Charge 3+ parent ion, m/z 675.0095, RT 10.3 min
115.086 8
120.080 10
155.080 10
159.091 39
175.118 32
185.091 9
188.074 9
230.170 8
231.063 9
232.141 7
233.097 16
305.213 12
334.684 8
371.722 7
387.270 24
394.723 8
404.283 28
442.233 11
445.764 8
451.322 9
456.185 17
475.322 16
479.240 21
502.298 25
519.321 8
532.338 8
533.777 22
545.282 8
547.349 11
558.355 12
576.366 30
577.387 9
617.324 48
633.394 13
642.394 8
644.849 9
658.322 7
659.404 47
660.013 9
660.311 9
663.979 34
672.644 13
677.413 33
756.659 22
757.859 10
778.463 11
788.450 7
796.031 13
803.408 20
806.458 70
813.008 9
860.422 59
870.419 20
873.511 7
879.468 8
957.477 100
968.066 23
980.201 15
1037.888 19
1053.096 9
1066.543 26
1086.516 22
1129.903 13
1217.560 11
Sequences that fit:
- [TMTpro]-VATTEMEPGWDDLVR | confident
Modifications: a TMTpro tag on the N-terminus; Calculated monoisotopic mass: 2022.0053 Da; Explained intensity: 62%; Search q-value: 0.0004; Source protein: EPM2A-interacting protein 1 (EPM2AIP1, Q7L775); Species: Homo sapiens; Measured neutral mass: 2022.007 Da; Order taken from the database: L13-V14
Ions assigned: 175.118 y1+, 387.270 y3+, 502.298 y4+, 617.324 y5+, 803.408 y6+, 860.422 y7+, 957.477 y8+, 479.240 y8++, 1086.516 y9+, 1217.560 y10+, 404.283 b1+, 475.322 b2+, 576.366 b3+, 677.413 b4+, 806.458 b5+, 1066.543 b7+, 558.355 b3-H2O+, 659.404 b4-H2O+, 788.450 b5-H2O+, 778.463 a5+, 155.080 internal PG, 231.063 internal DD, 456.185 internal PGWD, 159.091 immonium W, 305.213 cleaved tag

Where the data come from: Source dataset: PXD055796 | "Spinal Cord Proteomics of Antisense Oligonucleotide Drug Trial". The sample comes from Homo sapiens. Sample details: run type: fraction series; material: spinal cord tissue; extract: high-pH reversed-phase peptide fraction; fraction: 55. Digest: trypsin. Measured on Orbitrap Astral (HCD).